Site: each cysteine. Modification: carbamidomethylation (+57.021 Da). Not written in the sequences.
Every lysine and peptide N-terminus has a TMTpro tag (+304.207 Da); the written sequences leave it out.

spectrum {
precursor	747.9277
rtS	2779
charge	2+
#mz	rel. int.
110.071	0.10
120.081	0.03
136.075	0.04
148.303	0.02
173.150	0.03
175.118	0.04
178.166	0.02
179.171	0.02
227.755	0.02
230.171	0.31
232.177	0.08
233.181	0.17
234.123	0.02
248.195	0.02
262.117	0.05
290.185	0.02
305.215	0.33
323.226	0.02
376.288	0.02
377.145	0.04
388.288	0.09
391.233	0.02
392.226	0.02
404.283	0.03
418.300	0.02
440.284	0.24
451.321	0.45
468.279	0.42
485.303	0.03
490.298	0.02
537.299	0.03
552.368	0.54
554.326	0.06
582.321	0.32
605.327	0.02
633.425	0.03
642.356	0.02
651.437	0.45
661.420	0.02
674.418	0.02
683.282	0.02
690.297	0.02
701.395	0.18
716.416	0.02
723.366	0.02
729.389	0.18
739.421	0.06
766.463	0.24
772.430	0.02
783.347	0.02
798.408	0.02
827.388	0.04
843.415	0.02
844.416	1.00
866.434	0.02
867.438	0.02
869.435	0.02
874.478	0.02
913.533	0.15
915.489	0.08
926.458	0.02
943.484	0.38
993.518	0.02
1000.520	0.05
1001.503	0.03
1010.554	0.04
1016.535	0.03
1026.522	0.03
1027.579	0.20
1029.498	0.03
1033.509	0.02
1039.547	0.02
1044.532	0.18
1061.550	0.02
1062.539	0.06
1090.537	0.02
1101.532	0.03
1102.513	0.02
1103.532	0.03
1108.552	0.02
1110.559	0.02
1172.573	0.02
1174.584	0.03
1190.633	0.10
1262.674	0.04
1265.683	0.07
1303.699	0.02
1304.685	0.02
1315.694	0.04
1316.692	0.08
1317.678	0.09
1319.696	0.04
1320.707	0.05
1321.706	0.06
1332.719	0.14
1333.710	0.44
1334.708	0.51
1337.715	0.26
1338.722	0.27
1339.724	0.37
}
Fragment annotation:
y1 +K	451.321
y2 +T	552.368
y3 +V	651.437
y4 +D	766.463
y5 +F	913.533
y6 +N	1027.579
b1 +Y	468.279
b2 +N	582.321
b3 +F	729.389
b4 +D	844.416
b5 +V	943.484
b6 +T	1044.532
y3-H2O	633.425
y6-NH3	1010.554
b4-NH3	827.388
b5-NH3	926.458
b6-H2O	1026.522
a1	440.284
a2	554.326
a3	701.395
a5	915.489
a6	1016.535
prec-NH3 2+	739.421
NF-CO internal	234.123
NF internal	262.117
NFD internal	377.145
Imm-F	120.081
Imm-Y	136.075
intact tag	305.215
Sequence: YNFDVTK
Certainty: 0.99
Other contenders: none in contention
Mods: only the fixed ones
Formula: C57[13C]14H109N11[15N]4O19
Theoretical neutral mass: 1493.8375 Da
Mass error: +2.2 ppm
Intensity explained: 57%
Bonds covered: 6 of 6
Protein: Acetyl-coenzyme A synthetase, cytoplasmic (ACSS2, Q9NR19)
Protein positions: 82-88
Organism: Homo sapiens

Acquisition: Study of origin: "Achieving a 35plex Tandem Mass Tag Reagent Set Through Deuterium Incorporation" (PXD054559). The specimen is from Homo sapiens. Conditions of this sample: material: cells. The peptides come from proteins digested with trypsin. Fragmented using HCD.